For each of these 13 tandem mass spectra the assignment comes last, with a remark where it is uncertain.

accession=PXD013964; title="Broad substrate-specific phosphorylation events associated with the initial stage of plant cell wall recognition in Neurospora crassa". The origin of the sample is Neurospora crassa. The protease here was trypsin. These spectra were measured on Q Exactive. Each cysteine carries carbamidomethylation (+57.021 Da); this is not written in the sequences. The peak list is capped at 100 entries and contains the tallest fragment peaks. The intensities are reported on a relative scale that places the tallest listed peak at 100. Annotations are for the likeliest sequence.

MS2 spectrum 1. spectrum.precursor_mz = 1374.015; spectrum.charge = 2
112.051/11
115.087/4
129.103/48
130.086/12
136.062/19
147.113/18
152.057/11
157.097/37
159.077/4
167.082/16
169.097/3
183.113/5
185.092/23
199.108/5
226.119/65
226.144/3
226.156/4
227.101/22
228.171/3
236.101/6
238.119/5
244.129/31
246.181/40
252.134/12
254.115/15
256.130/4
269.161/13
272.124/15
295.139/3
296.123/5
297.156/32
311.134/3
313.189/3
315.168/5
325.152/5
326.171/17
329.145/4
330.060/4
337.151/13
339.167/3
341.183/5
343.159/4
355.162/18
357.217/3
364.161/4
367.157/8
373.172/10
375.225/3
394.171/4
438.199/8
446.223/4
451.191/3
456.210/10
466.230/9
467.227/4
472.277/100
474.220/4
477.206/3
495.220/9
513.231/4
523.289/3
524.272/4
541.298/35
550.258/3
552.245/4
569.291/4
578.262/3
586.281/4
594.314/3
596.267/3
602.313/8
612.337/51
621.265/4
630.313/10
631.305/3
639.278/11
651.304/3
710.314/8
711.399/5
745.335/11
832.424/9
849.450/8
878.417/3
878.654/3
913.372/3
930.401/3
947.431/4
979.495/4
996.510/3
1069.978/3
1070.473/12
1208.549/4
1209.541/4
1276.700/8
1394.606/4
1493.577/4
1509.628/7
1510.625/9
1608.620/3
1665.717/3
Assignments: y1 +K at 147.113, y2 +V at 246.181, y3 +E at 375.225, y4 +P at 472.277, y5 +S(+79.97) at 639.278, y6 +A at 710.314, b2 +GV at 157.097, b3 +S at 244.129, b4 +A at 315.168, b7 +PSS at 586.281, y1-NH3 at 130.086, y2-H2O at 228.171, y3-H2O at 357.217, y5-H3PO4 at 541.298, y5-H2O at 621.265, y6-H3PO4 at 612.337, y7-H3PO4 at 711.399, b3-H2O at 226.119, b4-H2O at 297.156, a2 at 129.103, SA internal at 159.077, PS-H2O internal at 167.082, AP internal at 169.097, PS internal at 185.092, PE-CO internal at 199.108, PE internal at 227.101, SAP-H2O internal at 238.119, PSS-H2O internal at 254.115, SAP internal at 256.130, PSS internal at 272.124, PEV internal at 326.171, SAPS internal at 343.159, TGVD internal at 373.172
Candidate peptides:
  GVSAPSST(+79.97)TGVDADDDES(+79.97)SVAS(+79.97)PEVK (very low)
  GVSAPSSTT(+79.97)GVDADDDES(+79.97)SVAS(+79.97)PEVK (very low)
  GVSAPSST(+79.97)TGVDADDDESS(+79.97)VAS(+79.97)PEVK (very low)
  GVSAPSSTTGVDADDDES(+79.97)S(+79.97)VAS(+79.97)PEVK (very low)

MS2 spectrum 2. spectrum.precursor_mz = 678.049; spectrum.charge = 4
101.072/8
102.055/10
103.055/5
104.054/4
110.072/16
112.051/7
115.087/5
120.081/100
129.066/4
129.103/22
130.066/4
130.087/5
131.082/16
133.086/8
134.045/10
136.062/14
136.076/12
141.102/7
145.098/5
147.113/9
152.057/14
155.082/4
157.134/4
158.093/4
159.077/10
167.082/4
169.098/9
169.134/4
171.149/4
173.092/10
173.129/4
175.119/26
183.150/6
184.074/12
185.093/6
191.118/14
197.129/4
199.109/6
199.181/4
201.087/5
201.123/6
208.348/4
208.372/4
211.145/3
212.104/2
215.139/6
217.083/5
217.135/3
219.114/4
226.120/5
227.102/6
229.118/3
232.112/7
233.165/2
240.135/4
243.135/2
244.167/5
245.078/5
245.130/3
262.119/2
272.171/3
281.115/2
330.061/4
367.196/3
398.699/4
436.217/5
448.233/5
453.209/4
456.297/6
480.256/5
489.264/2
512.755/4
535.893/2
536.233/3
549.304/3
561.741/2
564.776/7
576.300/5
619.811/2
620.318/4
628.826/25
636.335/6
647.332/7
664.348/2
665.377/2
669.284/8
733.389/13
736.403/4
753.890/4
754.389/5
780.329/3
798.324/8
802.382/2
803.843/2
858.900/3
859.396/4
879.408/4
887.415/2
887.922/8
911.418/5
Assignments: y1 +R at 175.119, y4 +SSS at 436.217, y5 +L at 549.304, y6 +S at 636.335, y7 +P at 733.389, y7 2+ at 367.196, b2 +SA at 159.077, y1-NH3 at 158.093, y11-H2O 2+ at 576.300, y12-H3PO4 2+ at 619.811, y14-NH3 2+ at 803.843, a2 at 131.082, E immonium at 102.055, H immonium at 110.072, Y immonium at 136.076, y12-H3PO4 2+ isotope at 620.318
Candidate peptides:
  SAPEYAHSGPSTWS(+79.97)HADIPSLSSSR with an M+2 precursor (very low)
  SAPEY(+79.97)AHSGPSTWSHADIPSLSSSR with an M+2 precursor (very low)
  SAPEYAHSGPS(+79.97)TWSHADIPSLSSSR with an M+2 precursor (very low)
  SAPEYAHS(+79.97)GPSTWSHADIPSLSSSR with an M+2 precursor (very low)

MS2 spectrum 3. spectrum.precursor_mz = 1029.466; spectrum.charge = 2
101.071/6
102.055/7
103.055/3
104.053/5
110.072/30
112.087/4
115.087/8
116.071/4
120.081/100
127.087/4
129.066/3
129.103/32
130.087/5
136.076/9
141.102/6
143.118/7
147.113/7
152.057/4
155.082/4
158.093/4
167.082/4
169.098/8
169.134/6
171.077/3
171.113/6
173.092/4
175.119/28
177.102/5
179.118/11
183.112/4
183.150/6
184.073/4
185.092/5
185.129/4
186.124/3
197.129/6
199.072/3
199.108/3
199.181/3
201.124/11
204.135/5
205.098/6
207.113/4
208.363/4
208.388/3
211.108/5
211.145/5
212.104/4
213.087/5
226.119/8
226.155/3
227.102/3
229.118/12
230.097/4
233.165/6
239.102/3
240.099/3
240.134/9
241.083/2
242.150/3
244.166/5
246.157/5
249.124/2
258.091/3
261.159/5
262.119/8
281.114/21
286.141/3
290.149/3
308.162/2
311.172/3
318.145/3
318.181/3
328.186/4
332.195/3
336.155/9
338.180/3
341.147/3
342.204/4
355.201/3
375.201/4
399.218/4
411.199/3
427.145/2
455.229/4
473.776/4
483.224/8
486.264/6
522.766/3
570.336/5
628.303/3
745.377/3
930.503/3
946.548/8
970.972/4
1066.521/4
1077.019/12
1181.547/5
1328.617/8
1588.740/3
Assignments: no ion series assigned
Candidate peptides: none found

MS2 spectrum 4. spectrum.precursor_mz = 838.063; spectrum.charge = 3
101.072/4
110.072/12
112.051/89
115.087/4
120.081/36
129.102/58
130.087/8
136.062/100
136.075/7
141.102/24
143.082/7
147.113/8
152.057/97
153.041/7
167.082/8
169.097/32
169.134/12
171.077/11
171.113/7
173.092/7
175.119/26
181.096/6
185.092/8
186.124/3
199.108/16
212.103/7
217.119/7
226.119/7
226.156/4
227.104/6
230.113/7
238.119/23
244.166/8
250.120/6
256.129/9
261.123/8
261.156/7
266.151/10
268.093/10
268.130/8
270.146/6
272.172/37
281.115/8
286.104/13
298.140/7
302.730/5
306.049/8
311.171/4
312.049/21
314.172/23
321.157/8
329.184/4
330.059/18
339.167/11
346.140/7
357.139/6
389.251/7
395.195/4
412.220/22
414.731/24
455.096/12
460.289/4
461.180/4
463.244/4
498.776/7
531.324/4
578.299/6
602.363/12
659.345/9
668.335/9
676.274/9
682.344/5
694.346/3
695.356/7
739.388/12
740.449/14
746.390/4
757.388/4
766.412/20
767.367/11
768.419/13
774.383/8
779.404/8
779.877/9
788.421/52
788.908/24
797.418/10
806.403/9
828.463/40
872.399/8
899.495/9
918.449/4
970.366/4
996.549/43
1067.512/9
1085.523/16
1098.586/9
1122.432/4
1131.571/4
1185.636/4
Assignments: y1 +K at 147.113, y4 +GGK at 389.251, y5 +A at 460.289, y6 +A at 531.324, y7 +A at 602.363, y9 +PE at 828.463, y9 2+ at 414.731, y10 +A at 899.495, y11 +P at 996.549, y11 2+ at 498.776, b3 +KAE at 329.184, b8 at 970.366, y1-H2O at 129.102, y1-NH3 at 130.087, b3-H2O at 311.171, b4-H3PO4 at 412.220, b6-H3PO4 at 676.274, b8-H3PO4 at 872.399
Candidate peptides:
  KAET(+79.97)PS(+79.97)PVSTPASTPAPEAAAGGKK with an M+2 precursor (moderate)
  KAET(+79.97)PSPVST(+79.97)PASTPAPEAAAGGKK with an M+2 precursor (very low)
  KAET(+79.97)PSPVSTPAST(+79.97)PAPEAAAGGKK with an M+2 precursor (very low)
Source protein: Eukaryotic translation initiation factor 5B (NCU05270, Q7S829)

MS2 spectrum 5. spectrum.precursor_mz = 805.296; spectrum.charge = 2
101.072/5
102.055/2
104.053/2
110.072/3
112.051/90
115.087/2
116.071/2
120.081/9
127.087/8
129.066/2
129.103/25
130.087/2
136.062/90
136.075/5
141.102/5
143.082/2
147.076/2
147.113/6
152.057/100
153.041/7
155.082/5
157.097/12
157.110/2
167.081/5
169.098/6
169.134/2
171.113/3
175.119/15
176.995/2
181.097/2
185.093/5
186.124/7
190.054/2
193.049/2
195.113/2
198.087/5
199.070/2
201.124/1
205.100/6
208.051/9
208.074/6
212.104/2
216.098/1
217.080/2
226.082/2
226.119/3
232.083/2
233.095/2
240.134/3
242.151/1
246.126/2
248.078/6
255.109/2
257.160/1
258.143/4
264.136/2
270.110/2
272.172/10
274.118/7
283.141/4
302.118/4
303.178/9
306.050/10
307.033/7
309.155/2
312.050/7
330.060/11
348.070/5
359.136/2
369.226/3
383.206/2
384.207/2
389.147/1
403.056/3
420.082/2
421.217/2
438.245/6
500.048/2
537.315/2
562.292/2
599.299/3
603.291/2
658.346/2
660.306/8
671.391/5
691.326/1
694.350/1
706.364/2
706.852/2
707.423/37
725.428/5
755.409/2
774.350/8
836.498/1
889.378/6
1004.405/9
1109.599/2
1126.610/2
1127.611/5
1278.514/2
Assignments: y1 +R at 175.119, y2 +Q at 303.178, y5 +GNE at 603.291, y6 +G at 660.306, y7 +N at 774.350, y8 +D at 889.378, y9 +D at 1004.405, b2 +TM at 233.095, y1-H2O at 157.110, b3-H3PO4 at 302.118, b4-H3PO4 at 359.136, a2 at 205.100, Q immonium at 101.072, E immonium at 102.055, M immonium at 104.053, F immonium at 120.081
Candidate peptides:
  TMS(+79.97)GFDDNGGNEQR with an M+2 precursor (high)
Modifications: phosphorylation on S3 | Monoisotopic mass: 1606.5719 Da | Source protein: Vacuolar protein sorting-associated protein (NCU05837, Q7S5K6)

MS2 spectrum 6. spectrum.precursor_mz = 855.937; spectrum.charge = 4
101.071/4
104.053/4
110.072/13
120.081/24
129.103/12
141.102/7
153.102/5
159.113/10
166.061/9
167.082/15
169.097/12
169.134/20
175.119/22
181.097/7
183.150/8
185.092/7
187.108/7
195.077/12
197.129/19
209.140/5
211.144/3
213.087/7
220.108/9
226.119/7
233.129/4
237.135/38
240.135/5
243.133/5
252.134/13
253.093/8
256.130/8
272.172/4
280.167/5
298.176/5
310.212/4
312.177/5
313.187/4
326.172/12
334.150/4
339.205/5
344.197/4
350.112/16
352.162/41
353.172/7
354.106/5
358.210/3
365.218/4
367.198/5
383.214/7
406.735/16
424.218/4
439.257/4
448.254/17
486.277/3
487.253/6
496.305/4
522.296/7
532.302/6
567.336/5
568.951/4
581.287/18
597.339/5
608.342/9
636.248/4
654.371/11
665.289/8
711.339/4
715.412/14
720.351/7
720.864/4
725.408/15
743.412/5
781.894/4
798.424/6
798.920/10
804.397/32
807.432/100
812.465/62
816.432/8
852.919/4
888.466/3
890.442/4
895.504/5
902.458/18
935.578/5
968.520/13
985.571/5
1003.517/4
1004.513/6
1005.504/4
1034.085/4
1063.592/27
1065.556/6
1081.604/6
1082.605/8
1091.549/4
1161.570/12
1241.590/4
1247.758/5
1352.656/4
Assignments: y1 +R at 175.119, y7 at 715.412, y7 2+ at 358.210, y8 +P at 812.465, y8 2+ at 406.735, y11 +PAT(+79.97) at 1161.570, y11 2+ at 581.287, b2 +VH at 237.135, b3 +D at 352.162, b6 +PSE at 665.289, b12 at 1241.590, b14 2+ +PT at 720.351, b16 2+ +PA at 804.397, b17 2+ +P at 852.919, b17 3+ at 568.951, b18 2+ +V at 902.458, y9-H3PO4 at 895.504, y9-H3PO4 2+ at 448.254, y11-H3PO4 at 1063.592, y11-H3PO4 2+ at 532.302, b3-H2O at 334.150, b14-H2O 2+ at 711.339, a2 at 209.140, PAS internal at 256.130, PVI internal at 310.212, PAT(+79.97) internal at 350.112, PAPV internal at 365.218, APTP internal at 367.198, PVIE internal at 439.257, H immonium at 110.072
Candidate peptides:
  VHDPSEPAISHAPTPAPVIETIPAT(+79.97)PPASSVVR (high)
Modifications: phosphorylation on T25 | Monoisotopic mass: 3419.7126 Da | Source protein: Mitochondrial ribosomal protein subunit S4 (NCU10311, A7UXE7)

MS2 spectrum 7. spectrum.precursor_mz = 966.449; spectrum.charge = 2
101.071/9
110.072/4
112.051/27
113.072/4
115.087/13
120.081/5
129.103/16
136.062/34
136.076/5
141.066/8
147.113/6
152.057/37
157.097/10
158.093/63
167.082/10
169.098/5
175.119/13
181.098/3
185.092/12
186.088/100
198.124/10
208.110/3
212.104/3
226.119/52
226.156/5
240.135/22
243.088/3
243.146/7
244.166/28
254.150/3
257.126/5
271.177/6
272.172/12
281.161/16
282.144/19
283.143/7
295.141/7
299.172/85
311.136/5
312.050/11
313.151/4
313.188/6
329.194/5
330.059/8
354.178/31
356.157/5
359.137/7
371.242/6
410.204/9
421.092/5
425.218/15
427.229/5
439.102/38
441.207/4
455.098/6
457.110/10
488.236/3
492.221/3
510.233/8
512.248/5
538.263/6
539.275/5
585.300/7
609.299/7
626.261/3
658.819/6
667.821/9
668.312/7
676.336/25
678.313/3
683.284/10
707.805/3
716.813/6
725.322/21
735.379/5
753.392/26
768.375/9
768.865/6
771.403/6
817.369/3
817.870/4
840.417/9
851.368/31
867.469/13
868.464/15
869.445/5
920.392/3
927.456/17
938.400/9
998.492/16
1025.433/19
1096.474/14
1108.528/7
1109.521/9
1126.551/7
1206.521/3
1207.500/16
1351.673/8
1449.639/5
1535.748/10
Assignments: y1 +K at 147.113, y2 +P at 244.166, y5 +SQS(+79.97) at 626.261, y6 +G at 683.284, y8 +PA at 851.368, y9 +S at 938.400, y10 +S at 1025.433, y11 +A at 1096.474, y14 +PQQ at 1449.639, y14 2+ at 725.322, y16 2+ +PS at 817.369, b2 +NA at 186.088, b3 +I at 299.172, y1-H2O at 129.103, y2-H2O at 226.156, y3-H3PO4 at 313.188, y6-H3PO4 at 585.300, y8-H3PO4 at 753.392, y9-H3PO4 at 840.417, y9-H2O at 920.392, y10-H3PO4 at 927.456, y11-H3PO4 at 998.492, y12-H3PO4 at 1126.551, y12-H2O at 1206.521, y12-NH3 at 1207.500, y14-H3PO4 at 1351.673, y14-H3PO4 2+ at 676.336, y14-NH3 2+ at 716.813, y16-H3PO4 at 1535.748, y16-H3PO4 2+ at 768.375, b3-H2O at 281.161, b3-NH3 at 282.144, a2 at 158.093, a3 at 271.177, PS-CO internal at 157.097, PS-H2O internal at 167.082, PA internal at 169.098, PS internal at 185.092, PQ-CO internal at 198.124, PQ internal at 226.119, QQ internal at 257.126, SPQ-H2O internal at 295.141, SPQ internal at 313.151, PQQ internal at 354.178, PSPQ internal at 410.204, PQQA internal at 425.218, SPQQ internal at 441.207, PQQAS internal at 512.248, PSPQQ internal at 538.263, PSPQQA internal at 609.299, Q immonium at 101.071, y16 2+ isotope at 817.870
Candidate peptides:
  NAIPSPQQASSPAGSQS(+79.97)PK (high)
Modifications: phosphorylation on S17 | Monoisotopic mass: 1930.8786 Da | Source protein: phosphoserine phosphatase (NCU02004, Q7SFM8)

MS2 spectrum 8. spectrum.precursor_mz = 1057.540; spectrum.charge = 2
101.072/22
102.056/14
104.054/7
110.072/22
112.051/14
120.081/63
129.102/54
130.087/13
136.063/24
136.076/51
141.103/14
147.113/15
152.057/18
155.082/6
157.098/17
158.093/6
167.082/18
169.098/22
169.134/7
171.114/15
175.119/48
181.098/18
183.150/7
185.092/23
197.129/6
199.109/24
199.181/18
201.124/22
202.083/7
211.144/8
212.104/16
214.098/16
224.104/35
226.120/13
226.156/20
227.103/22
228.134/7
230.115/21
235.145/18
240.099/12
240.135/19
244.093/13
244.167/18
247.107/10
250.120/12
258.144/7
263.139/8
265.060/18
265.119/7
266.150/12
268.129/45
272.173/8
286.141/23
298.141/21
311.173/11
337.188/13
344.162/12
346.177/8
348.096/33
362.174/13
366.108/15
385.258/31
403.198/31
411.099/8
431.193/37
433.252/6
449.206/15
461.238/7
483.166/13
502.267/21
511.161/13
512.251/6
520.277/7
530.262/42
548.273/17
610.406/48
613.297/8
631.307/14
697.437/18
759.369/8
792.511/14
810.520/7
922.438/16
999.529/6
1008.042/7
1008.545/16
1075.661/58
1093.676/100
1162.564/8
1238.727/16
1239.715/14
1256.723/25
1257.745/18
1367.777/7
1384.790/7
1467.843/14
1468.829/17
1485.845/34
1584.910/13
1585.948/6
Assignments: y1 +R at 175.119, y3 +PL at 385.258, y5 +PK at 610.406, y6 +S at 697.437, y7 +L at 810.520, y10 +PSV at 1093.676, y11 +Y at 1256.723, y12 +Q at 1384.790, y13 +T at 1485.845, y14 +V at 1584.910, b2 +S(+79.97)P at 265.060, b3 +T at 366.108, y1-NH3 at 158.093, y7-H2O at 792.511, y10-H2O at 1075.661, y11-H2O at 1238.727, y11-NH3 at 1239.715, y12-NH3 at 1367.777, y13-H2O at 1467.843, y13-NH3 at 1468.829, b2-H3PO4 at 167.082, b3-H3PO4 at 268.129, b3-H2O at 348.096, b4-H3PO4 at 431.193, b4-H2O at 511.161, b5-H3PO4 at 530.262, b6-H3PO4 at 631.307, b7-H3PO4 at 759.369, b8-H3PO4 at 922.438, precursor-H3PO4 2+ at 1008.042, PS-CO internal at 157.098, PT-CO internal at 171.114, PT-H2O internal at 181.098, PL-CO internal at 183.150, PS internal at 185.092, PT internal at 199.109, VT internal at 201.124, PL internal at 211.144, TQ-H2O internal at 212.104, PK internal at 226.156, TQ internal at 230.115, YV-CO internal at 235.145, TY-H2O internal at 247.107, YV internal at 263.139, TY internal at 265.119, PTY-H2O internal at 344.162, PTY internal at 362.174, PTYV internal at 461.238, Q immonium at 101.072, Y immonium at 136.076, precursor-H3PO4 2+ isotope at 1008.545
Candidate peptides:
  S(+79.97)PTYVTQYPSVLSPKPLR with an M+1 precursor (high)
  SPT(+79.97)YVTQYPSVLSPKPLR with an M+1 precursor (very low)
Modifications: phosphorylation on S1 | Monoisotopic mass: 2112.0657 Da | Source protein: Glycogenin (gnn, V5ILS6)

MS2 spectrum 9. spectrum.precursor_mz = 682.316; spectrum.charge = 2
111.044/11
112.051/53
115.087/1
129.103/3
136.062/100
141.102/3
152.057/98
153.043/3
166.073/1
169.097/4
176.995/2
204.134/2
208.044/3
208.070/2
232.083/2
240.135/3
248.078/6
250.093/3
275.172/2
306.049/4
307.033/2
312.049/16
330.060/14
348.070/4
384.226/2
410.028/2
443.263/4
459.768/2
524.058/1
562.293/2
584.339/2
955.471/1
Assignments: y2 +GK at 204.134, y3 +A at 275.172, y5 +PA at 443.263, b3 +AAP at 240.135, y1-H2O at 129.103, y11-H3PO4 at 955.471, y13-H3PO4 2+ at 562.293, a2 at 115.087
Candidate peptides:
  AAPAAS(+79.97)TEAAPAAGK (moderate)
  AAPAAST(+79.97)EAAPAAGK (very low)
Source protein: Large ribosomal subunit protein uL10 (p0, Q96TJ5)

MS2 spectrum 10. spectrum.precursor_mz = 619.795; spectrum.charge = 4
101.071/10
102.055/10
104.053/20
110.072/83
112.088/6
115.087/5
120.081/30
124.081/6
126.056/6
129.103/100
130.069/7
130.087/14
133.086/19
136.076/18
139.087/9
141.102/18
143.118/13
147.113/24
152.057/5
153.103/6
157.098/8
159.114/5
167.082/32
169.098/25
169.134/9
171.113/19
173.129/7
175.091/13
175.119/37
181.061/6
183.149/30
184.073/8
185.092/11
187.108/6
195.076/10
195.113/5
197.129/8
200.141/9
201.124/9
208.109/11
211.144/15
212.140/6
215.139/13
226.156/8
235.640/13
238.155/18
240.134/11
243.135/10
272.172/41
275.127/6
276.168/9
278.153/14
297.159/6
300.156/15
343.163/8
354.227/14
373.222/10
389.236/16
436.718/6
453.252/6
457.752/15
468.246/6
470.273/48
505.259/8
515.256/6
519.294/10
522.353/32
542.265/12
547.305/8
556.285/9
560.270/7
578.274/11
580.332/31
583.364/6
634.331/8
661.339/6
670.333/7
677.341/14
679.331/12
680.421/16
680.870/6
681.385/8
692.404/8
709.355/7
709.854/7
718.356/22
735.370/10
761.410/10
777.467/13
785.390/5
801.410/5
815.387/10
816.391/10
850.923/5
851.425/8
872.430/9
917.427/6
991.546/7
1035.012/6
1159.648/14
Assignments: y1 +K at 147.113, y2 +M at 278.153, y4 +IQ at 519.294, y5 +D at 634.331, y6 +T at 735.370, y7 +H at 872.430, y7 2+ at 436.718, y12 2+ at 718.356, b6 at 578.274, b7 +V at 677.341, y1-H2O at 129.103, y1-NH3 at 130.087, y12-H2O 2+ at 709.355, y15-H3PO4 2+ at 850.923, b2-H2O at 212.140, b3-NH3 at 300.156, b6-H2O at 560.270, Q immonium at 101.071, E immonium at 102.055, M immonium at 104.053, H immonium at 110.072, y12-H2O 2+ isotope at 709.854, y15-H3PO4 2+ isotope at 851.425
Candidate peptides:
  KTSSSSVVS(+79.97)PPSLEHHTDIQMK with an M+1 precursor (high)
Modifications: phosphorylation on S9 | Monoisotopic mass: 2474.1513 Da | Source protein: C2H2-type domain-containing protein (NCU04848, Q7S6I7)

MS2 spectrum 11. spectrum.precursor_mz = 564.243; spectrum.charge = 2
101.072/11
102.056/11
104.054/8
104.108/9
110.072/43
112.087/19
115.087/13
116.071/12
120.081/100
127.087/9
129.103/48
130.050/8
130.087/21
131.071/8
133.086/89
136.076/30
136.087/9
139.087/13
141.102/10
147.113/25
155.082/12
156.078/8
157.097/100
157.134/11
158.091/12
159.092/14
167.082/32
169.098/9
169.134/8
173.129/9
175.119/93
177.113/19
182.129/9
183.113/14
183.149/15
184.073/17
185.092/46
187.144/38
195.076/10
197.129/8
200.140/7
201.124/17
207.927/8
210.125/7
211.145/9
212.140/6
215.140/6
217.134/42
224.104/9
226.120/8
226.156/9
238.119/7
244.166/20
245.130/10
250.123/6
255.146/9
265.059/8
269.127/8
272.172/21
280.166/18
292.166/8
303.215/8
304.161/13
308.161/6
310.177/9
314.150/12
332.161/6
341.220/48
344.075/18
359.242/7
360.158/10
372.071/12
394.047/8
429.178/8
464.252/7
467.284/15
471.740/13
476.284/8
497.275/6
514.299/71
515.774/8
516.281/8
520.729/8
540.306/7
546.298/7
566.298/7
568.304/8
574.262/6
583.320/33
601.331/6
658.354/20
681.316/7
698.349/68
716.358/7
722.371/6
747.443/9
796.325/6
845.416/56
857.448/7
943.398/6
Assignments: y1 +R at 175.119, y2 +E at 304.161, y4 +PL at 514.299, y6 +DS(+79.97) at 796.325, y7 +F at 943.398, y8 2+ +P at 520.729, b2 +SP at 185.092, b3 +F at 332.161, y1-NH3 at 158.091, y4-NH3 at 497.275, y5-H3PO4 at 583.320, y5-H3PO4 2+ at 292.166, y6-H3PO4 at 698.349, y7-H3PO4 at 845.416, y8-H3PO4 2+ at 471.740, b2-H2O at 167.082, b3-H2O at 314.150, b4-H2O at 429.178, a2 at 157.097, PFD internal at 360.158, E immonium at 102.056, R-NH3 immonium at 112.087, F immonium at 120.081
Candidate peptides:
  SPFDS(+79.97)PLER (very high)
Modifications: phosphorylation on S5 | Monoisotopic mass: 1126.4696 Da | Source protein: Delta-12 fatty acid desaturase (ods, Q7S463)

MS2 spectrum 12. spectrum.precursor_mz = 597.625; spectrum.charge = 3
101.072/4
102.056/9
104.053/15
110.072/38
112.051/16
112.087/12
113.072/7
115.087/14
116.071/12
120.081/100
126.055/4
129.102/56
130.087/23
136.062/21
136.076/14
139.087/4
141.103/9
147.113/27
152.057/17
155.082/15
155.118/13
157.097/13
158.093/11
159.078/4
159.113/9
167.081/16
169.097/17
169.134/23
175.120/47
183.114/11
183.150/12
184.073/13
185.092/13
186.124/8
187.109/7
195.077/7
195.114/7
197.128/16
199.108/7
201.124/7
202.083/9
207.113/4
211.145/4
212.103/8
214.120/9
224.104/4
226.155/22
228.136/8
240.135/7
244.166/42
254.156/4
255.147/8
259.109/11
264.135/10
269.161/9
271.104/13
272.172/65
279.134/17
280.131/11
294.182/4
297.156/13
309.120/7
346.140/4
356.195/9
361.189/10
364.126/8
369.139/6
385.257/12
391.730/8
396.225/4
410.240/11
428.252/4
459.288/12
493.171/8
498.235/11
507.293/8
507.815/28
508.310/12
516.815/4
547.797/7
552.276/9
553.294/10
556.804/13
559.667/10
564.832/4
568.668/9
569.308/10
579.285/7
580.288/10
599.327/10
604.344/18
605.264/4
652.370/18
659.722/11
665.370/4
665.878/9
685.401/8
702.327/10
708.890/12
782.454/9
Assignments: y1 +K at 147.113, y2 +P at 244.166, y7 at 685.401, y8 +P at 782.454, y8 2+ at 391.730, y1-H2O at 129.102, y1-NH3 at 130.087, y2-H2O at 226.155, b5-NH3 2+ at 255.147, Q immonium at 101.072, E immonium at 102.056, R-NH3 immonium at 112.087
Candidate peptides:
  RQAAVEGS(+79.97)EPGQAGKPK with an M+1 precursor (low)

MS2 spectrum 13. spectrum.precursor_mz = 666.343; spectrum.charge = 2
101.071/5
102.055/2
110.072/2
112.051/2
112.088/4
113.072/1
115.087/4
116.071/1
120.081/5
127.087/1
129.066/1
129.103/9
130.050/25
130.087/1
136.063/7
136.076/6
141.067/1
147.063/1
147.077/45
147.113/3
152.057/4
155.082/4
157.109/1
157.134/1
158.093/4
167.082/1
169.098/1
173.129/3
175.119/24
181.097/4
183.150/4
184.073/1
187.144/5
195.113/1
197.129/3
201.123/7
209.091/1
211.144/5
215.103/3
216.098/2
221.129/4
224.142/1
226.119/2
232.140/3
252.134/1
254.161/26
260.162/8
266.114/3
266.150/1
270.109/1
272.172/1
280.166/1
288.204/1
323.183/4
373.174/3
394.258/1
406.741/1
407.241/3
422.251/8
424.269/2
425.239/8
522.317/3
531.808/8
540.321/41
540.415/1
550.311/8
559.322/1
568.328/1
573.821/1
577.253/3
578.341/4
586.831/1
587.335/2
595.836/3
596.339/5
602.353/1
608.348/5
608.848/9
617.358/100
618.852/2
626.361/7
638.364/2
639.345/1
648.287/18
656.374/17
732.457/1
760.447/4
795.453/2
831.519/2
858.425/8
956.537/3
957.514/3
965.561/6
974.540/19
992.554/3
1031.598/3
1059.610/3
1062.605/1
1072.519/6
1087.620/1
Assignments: y1 +Q at 147.077, y2 +I at 260.162, y5 +LVD at 587.335, b2 +RP at 254.161, b5 +S(+79.97)VG at 577.253, b6 +A at 648.287, b7 2+ +P at 373.174, b8 +L at 858.425, b10 +VD at 1072.519, y1-H2O at 129.066, y1-NH3 at 130.050, b3-H3PO4 at 323.183, b4-H3PO4 at 422.251, b6-H3PO4 at 550.311, b8-H3PO4 at 760.447, b10-H3PO4 at 974.540, b11-H3PO4 at 1087.620, precursor-H3PO4 2+ at 617.358, AP internal at 169.098, PL-CO internal at 183.150, PL internal at 211.144, VD internal at 215.103, GAP internal at 226.119, PLVD internal at 425.239, Q immonium at 101.071, R-NH3 immonium at 112.088
Candidate peptides:
  RPS(+79.97)VGAPLVDIQ (very high)
Modifications: phosphorylation on S3 | Monoisotopic mass: 1330.6646 Da | Source protein: Alpha-1,4 glucan phosphorylase (NCU07027, Q7S9A9)